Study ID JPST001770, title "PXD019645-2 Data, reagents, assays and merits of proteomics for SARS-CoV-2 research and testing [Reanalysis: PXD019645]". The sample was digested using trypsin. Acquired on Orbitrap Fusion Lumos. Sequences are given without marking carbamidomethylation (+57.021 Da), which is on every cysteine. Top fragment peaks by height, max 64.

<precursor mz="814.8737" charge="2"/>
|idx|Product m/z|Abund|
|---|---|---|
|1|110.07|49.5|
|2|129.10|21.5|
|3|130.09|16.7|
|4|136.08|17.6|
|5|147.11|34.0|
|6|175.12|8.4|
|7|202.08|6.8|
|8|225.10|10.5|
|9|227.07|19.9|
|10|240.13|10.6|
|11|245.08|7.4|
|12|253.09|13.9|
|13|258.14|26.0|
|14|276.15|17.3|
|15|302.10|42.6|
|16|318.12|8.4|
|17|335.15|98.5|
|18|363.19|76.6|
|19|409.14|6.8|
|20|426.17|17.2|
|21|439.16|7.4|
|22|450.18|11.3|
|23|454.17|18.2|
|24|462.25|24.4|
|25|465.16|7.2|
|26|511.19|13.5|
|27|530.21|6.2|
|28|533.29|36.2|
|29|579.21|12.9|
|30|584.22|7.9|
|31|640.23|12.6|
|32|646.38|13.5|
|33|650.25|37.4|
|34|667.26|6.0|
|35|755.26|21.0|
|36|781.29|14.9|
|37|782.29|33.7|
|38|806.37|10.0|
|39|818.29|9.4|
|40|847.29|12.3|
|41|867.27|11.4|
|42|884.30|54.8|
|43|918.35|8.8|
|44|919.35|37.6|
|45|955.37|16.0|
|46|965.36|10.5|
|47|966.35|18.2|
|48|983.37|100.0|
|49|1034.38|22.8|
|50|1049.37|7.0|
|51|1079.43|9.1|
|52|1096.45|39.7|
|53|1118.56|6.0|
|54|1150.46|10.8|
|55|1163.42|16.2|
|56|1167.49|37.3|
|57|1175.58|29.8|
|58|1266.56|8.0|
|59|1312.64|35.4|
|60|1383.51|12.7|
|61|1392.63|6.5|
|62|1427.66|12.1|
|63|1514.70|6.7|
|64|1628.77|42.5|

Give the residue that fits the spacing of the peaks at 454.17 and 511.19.
The spacing comes out at 57.02. That corresponds to glycine (G), residue mass 57.02.

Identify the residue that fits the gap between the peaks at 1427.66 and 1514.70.
The gap amounts to 87.04; the matching residue is serine (S) at residue mass 87.03.

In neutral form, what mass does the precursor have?
The m/z less the proton mass (1.00728), all multiplied by 2, is 1627.733 Da.

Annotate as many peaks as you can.
ion	m/z
y1 +K	147.11
y2 +E	276.15
y3 +S	363.19
y4 +V	462.25
y5 +A	533.29
y6 +I	646.38
y10	1118.56
y11 +G	1175.58
y12 +H	1312.64
y13 +D	1427.66
y14 +S	1514.70
b2 +NS	202.08
b4 +DH	454.17
b5 +G	511.19
b6 +E	640.23
b7 +D	755.26
b8 +E	884.30
b9 +V	983.37
b10 +I	1096.45
b11 +A	1167.49
b12 +V	1266.56
y1-H2O	129.10
y1-NH3	130.09
y2-H2O	258.14
b8-NH3	867.27
b9-H2O	965.36
b9-NH3	966.35
b10-NH3	1079.43
b11-NH3	1150.46
a4	426.17
a9	955.37
int DH-CO	225.10
int ED-H2O	227.07
int ED	245.08
int DH	253.09
int GED	302.10
int DHGE	439.16
imm. H	110.07

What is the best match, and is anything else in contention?
NSDHGEDEVIAVSEK
P(correct): 0.99

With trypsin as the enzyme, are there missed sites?
No missed cleavages.

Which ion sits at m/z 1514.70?
mz=1514.70; ion=y14; description=the last 14 residues (SDHGEDEVIAVSEK), charge 1+

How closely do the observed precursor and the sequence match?
The calculated value is m/z 814.8736, and the resulting error is +0.2 ppm.